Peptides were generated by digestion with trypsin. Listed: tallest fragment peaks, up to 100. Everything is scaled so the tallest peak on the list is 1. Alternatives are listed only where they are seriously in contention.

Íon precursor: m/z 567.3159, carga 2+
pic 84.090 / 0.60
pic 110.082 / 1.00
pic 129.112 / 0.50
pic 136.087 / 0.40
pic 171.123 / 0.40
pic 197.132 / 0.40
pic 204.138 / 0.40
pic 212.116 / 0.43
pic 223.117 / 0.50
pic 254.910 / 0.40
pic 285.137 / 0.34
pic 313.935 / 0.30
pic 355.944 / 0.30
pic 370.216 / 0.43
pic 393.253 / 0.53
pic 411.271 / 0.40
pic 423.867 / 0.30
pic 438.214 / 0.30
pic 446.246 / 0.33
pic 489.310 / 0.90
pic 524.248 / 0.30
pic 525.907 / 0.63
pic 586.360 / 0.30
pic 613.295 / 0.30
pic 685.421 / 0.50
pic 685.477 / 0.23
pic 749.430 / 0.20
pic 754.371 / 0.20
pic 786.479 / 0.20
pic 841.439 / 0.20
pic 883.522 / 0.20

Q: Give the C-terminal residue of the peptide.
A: Lysine (K).

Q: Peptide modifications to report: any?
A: No, none to report.

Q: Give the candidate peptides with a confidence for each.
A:
1) SYPTPVLTAGK [0.99]

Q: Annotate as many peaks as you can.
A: 204.14: y2, 489.31: y5, 685.42: y7, 786.48: y8, 841.44: b8-H2O, 883.52: y9

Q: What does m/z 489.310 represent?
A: The ion y5 accounts for m/z 489.310: the last 5 residues (LTAGK), charge 1+.

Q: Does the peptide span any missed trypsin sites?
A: No, none.

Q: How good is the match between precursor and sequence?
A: m/z (calc) = 567.3137; error = +3.9 ppm.

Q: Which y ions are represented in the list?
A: y2, y5, y7, y8 and y9.